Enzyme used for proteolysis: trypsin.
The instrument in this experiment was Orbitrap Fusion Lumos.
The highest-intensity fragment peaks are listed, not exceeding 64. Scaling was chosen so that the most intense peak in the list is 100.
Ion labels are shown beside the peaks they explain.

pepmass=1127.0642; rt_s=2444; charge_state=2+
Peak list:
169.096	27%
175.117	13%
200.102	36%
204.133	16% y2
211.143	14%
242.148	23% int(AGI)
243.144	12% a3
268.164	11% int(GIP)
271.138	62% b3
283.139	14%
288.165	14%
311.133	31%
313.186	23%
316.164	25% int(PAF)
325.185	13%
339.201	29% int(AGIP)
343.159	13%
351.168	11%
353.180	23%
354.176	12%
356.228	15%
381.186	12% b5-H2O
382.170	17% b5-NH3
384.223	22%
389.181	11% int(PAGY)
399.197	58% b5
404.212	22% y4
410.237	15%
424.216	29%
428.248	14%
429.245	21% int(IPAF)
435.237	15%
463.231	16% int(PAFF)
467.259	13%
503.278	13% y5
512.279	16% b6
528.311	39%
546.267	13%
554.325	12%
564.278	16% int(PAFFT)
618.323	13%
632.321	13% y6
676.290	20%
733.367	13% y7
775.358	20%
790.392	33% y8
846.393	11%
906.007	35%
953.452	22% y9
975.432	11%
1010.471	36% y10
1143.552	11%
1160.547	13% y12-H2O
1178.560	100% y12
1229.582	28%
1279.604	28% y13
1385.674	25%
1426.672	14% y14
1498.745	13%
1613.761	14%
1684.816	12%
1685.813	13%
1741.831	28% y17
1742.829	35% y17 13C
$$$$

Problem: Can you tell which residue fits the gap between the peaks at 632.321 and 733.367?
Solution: The step is 101.046; threonine (T) has residue mass 101.048 and matches it.

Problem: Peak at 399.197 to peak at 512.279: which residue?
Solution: A gap of 113.082 fits leucine or isoleucine (L/I), residue mass 113.084.

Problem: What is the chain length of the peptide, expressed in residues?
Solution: Its length is 23 residues.

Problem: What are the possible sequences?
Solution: AAQAGIPAFFTPAGYGTEVAEGK
Match probability: 0.90

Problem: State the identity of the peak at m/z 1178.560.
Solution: What appears at m/z 1178.560 is y12, namely the last 12 residues (PAGYGTEVAEGK), charge 1+.

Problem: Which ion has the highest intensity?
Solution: The ion y12 accounts for m/z 1178.560: the last 12 residues (PAGYGTEVAEGK), charge 1+.

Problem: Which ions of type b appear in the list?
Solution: b3, b5 and b6.

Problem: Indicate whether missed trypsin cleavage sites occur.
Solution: Count: 0.